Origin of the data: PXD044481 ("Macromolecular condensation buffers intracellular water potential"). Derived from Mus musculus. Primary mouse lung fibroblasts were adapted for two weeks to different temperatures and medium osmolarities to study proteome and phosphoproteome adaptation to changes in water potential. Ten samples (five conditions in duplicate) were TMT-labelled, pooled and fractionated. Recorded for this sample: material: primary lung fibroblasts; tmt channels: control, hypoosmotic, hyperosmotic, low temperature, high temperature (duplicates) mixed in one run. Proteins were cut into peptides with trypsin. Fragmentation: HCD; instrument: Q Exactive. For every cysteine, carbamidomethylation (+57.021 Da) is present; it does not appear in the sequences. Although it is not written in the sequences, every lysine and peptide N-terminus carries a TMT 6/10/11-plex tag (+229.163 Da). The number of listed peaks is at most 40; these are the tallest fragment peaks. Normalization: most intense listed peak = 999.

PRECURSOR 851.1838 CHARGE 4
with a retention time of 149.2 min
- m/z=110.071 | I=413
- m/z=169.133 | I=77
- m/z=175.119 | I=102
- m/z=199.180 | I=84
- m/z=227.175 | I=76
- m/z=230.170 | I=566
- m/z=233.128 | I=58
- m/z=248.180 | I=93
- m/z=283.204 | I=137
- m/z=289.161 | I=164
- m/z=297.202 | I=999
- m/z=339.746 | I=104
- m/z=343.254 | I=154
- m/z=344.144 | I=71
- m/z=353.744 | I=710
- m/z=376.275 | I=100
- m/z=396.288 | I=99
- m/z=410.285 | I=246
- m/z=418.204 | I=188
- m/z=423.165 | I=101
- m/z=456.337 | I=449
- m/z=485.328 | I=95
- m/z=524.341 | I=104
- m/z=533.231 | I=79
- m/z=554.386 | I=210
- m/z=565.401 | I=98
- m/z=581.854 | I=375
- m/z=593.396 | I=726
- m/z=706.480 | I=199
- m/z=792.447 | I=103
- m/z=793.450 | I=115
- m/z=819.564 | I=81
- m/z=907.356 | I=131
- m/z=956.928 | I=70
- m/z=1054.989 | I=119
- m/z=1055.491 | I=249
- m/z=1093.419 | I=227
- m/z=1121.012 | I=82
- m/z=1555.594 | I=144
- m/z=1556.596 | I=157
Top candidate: LLHLLLDDMPVKPYSDGEGGMEDENR
Confidence in the match: very strong, 99%
PTMs: only the fixed ones
Elemental formula: C142[13C]8H239N35[15N]2O48S2
Monoisotopic mass: 3400.7049 Da
Error: +0.4 ppm
Bond coverage: 16 of 25
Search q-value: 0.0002
Organism: Mus musculus
Neutral mass: 3400.706 Da
Peaks accounted for: [(110.07, "imm. H"), (175.12, "y1"), (199.18, "internal LL-CO"), (227.18, "internal LL"), (230.17, "whole tag"), (289.16, "y2"), (297.20, "b3++"), (343.25, "b1"), (344.14, "internal LDD"), (353.74, "b4++"), (410.29, "b5++"), (418.20, "y3"), (456.34, "b2"), (524.34, "b7++"), (533.23, "y4"), (554.39, "internal PVK"), (565.40, "a3"), (581.85, "b8++"), (593.40, "b3"), (706.48, "b4"), (819.56, "b5"), (907.36, "y8"), (956.93, "y15++"), (1054.99, "y17++"), (1055.49, "y17++ iso1"), (1093.42, "y10"), (1555.59, "y14"), (1556.60, "y14 iso1")]